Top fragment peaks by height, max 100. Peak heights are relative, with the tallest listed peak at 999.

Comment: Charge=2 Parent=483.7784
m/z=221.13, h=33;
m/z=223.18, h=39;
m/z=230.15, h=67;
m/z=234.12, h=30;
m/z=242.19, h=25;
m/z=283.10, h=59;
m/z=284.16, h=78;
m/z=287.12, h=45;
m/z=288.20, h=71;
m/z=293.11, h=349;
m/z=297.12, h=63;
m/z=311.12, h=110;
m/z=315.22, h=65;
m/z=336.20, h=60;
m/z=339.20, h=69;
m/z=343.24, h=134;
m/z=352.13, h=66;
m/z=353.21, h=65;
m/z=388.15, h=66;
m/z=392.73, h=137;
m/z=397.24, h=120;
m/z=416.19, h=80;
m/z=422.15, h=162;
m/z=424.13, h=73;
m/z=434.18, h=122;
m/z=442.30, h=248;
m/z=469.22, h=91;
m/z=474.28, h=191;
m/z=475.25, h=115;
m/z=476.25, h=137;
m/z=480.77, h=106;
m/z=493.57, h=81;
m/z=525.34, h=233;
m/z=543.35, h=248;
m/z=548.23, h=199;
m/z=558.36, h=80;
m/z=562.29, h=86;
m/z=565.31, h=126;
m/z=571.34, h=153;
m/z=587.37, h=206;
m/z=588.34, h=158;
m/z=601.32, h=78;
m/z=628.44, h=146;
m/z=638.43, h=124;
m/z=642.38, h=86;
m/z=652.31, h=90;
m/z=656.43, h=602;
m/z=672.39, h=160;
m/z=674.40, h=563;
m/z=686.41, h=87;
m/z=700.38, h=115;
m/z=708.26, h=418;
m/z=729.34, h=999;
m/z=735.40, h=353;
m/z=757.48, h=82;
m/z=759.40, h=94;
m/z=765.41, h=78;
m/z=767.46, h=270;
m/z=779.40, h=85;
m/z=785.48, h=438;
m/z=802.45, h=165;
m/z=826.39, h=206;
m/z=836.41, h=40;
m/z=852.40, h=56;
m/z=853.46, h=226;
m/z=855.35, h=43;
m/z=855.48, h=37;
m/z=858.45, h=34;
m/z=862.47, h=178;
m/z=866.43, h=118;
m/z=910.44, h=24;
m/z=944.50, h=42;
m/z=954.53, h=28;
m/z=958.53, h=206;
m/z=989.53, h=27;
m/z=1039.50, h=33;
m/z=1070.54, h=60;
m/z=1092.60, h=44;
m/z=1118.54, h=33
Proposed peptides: {"IKTVTLEY": "secure"}
Elemental formula: C45H75N9O14; Monoisotopic mass: 965.5433 Da; Mass error: -1.1 ppm; Precursor neutral mass: 965.542 Da; Residues the ladder does not order: none
Peak identities: 242.19: b2, 293.11: y2-H2O, 311.12: y2, 343.24: b3, 442.30: b4, 525.34: b5-H2O, 543.35: b5, 638.43: b6-H2O, 656.43: b6, 757.48: a7, 767.46: b7-H2O, 785.48: b7, 853.46: y7

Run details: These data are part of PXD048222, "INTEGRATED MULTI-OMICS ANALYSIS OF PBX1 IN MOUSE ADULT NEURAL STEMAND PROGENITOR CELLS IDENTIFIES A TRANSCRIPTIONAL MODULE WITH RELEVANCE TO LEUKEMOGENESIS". Sample species: Mus musculus. Peptides were generated by digestion with trypsin. Analysis was carried out on timsTOF Pro 2. Peaks come from MaxQuant's processed lists, in which most multiply charged fragments are given as 1+.